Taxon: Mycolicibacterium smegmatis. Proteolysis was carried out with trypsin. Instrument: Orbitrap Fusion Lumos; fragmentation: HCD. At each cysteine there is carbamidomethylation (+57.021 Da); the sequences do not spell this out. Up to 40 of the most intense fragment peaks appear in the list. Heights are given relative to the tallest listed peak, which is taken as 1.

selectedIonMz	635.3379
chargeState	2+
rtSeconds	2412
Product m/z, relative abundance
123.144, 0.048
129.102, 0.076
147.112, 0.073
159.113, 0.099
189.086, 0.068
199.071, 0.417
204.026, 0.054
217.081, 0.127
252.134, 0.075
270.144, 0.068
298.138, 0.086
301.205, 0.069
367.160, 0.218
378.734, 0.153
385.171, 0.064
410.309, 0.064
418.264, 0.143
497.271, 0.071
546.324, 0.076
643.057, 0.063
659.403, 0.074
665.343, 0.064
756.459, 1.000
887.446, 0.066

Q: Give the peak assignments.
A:
ion	m/z
y1-H2O	129.102
y1	147.112
int(SE-CO)	189.086
b2	199.071
int(SE)	217.081
a3	270.144
b3	298.138
b4-H2O	367.160
y7(2+)	378.734
b4	385.171
y4	418.264
int(PLQTG)	497.271
y5	546.324
y6	659.403
y7	756.459

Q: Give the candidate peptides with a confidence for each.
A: (pyro)-QSVSEPLQTGIK
P(correct): 0.99

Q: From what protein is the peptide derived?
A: ATP synthase subunit alpha (atpA, A0R202), residues 143 to 154.